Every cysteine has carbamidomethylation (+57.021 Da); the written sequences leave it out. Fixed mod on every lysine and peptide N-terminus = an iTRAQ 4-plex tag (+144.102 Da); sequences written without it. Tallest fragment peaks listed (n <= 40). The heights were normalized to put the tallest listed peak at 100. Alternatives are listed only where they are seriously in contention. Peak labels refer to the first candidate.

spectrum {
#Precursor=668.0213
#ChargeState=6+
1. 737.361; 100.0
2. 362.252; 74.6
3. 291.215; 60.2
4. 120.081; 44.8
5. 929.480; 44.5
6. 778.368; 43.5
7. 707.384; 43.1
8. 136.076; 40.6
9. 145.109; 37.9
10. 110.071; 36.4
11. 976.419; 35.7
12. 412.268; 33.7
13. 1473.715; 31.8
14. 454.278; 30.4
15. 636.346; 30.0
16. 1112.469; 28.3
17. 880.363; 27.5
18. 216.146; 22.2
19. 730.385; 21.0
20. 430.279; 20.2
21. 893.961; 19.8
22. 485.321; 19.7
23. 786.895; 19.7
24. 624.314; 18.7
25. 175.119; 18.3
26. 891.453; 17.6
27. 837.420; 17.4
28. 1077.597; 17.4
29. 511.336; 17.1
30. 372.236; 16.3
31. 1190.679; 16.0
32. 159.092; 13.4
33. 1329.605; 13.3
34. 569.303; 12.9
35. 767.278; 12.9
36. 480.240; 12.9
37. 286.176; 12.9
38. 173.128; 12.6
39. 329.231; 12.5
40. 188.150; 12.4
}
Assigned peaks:
291.215	y1 +K
454.278	y2 +Y
569.303	y3 +D
372.236	b2 +NI
485.321	b3 +I
110.071	H immonium
120.081	F immonium
136.076	Y immonium
159.092	W immonium
145.109	cleaved tag
Sequence: NIIHGSDSVESAEKEIHLWFKPEELIDYK
Probability: 60%
Other possibilities: something unlisted (confidence 40%)
Measured neutral mass: 4002.084 Da

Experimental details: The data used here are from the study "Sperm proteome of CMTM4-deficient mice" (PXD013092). The material is from Mus musculus. Experimental condition: material: sperm; itraq mix: Cmtm4 knockout and wild type. For digestion, trypsin was used. Measured on Q Exactive.